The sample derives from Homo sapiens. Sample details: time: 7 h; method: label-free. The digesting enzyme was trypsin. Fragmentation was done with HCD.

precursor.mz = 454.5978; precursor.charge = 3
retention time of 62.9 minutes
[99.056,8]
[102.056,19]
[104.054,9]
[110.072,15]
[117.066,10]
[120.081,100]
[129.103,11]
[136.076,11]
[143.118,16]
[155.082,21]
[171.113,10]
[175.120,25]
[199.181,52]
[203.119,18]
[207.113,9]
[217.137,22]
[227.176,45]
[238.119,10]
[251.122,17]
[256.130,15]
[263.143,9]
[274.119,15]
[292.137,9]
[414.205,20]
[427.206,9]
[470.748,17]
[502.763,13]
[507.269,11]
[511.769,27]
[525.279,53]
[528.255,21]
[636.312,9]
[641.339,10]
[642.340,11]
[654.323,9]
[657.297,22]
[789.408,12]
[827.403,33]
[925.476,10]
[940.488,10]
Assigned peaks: 525.279 (y5+); 263.143 (y5++); 654.323 (y6+); 925.476 (y9+); 511.769 (y10++); 227.176 (b2+); 129.103 (y1-H2O+); 507.269 (y5-H2O+); 636.312 (y6-H2O+); 502.763 (y10-H2O++); 199.181 (a2+); 238.119 (int(PGT-H2O)); 256.130 (int(PGT)); 102.056 (immonium E); 110.072 (immonium H)
Peptide: ILIPGTLEPGHSK
Est. probability: 90%
Error: +0.1 ppm
Cleavages seen: 5 of 12
Protein: Myeloid cell surface antigen CD33 (CD33, P20138)
Protein positions: 147-159
Species: Homo sapiens
Residues whose order the peaks leave open: G5-L7, P9-K13
Apparently also in the isolation window: GSFMLGLETHDR (3+), giving 175.120 (y1+); 427.206 (y3+); 528.255 (y4+); 657.297 (y5+); 827.403 (y7+); 940.488 (y8+)